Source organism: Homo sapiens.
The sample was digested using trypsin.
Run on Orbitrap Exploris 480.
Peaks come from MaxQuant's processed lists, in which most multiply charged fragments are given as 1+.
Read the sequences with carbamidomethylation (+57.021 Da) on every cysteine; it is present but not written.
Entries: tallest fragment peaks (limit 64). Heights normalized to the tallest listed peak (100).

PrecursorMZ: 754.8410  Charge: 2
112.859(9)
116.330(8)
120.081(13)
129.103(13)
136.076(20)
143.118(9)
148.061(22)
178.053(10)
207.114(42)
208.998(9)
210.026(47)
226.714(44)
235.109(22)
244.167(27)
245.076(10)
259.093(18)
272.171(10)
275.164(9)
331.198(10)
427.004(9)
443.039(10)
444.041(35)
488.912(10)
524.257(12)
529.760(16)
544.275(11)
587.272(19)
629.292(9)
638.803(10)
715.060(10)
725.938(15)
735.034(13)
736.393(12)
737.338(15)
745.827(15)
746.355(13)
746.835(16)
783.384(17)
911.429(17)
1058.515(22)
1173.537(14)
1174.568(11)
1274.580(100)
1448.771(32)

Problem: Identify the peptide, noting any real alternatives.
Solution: AYTDFQNNHSSPK
Match probability: 0.99
Other contenders: n/a

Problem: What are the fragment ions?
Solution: y2 244.167 | y3 331.198 | y7 783.384 | y8 911.429 | y9 1058.515 | y9^2 529.760 | y10 1173.537 | y10^2 587.272 | y11 1274.580 | b2 235.109 | y1-18 129.103 | y11-17^2 629.292 | a2 207.114 | precursor-18^2 745.827 | immonium F 120.081 | immonium Y 136.076

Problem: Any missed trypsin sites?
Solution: None.